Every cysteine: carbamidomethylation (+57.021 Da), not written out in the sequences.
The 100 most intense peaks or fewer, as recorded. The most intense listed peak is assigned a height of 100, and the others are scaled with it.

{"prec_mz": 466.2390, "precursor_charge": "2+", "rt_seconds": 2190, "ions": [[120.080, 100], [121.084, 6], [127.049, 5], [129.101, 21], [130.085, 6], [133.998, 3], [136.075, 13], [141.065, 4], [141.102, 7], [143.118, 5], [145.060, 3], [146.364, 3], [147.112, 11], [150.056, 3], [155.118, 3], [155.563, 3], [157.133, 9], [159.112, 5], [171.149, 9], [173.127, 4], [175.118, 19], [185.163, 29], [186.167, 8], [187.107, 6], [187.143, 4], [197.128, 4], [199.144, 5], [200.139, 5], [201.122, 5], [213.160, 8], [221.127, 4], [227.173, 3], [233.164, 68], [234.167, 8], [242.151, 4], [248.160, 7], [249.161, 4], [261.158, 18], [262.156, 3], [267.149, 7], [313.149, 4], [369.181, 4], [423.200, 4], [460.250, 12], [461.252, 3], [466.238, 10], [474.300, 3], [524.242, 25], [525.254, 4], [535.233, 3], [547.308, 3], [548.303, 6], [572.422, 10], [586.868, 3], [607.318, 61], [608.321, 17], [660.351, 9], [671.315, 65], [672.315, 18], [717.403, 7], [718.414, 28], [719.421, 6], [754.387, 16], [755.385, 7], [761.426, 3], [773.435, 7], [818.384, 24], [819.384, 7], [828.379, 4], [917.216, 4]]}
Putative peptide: LFFTM(ox)TR
Chance of being right: 98%
PTMs: oxidation on M5 | Chemical formula: C43H66N10O11S | Error: +0.1 ppm | Explained intensity: 60% | Cleavages seen: 5 of 6 | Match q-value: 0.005
Labelled peaks: 120.080 = imm. F | 121.084 = imm. F isotope | 175.118 = y1 | 233.164 = a2 | 234.167 = a2 isotope | 261.158 = b2 | 423.200 = y3 | 460.250 = y4-CH4SO | 461.252 = y4-CH4SO isotope | 466.238 = p++ | 524.242 = y4 | 607.318 = y5-CH4SO | 608.321 = y5-CH4SO isotope | 671.315 = y5 | 672.315 = y5 isotope | 754.387 = y6-CH4SO | 755.385 = y6-CH4SO isotope | 818.384 = y6 | 819.384 = y6 isotope

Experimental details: Taxon: Caenorhabditis elegans. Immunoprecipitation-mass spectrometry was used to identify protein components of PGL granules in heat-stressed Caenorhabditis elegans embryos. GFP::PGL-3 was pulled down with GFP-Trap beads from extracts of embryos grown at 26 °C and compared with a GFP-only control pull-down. The sample: material: embryos; treatment: heat stress (26 °C); extract: GFP-Trap immunoprecipitation. The peptides result from digestion with trypsin. The measurements used Orbitrap Exploris 480 as the mass spectrometer and HCD for fragmentation.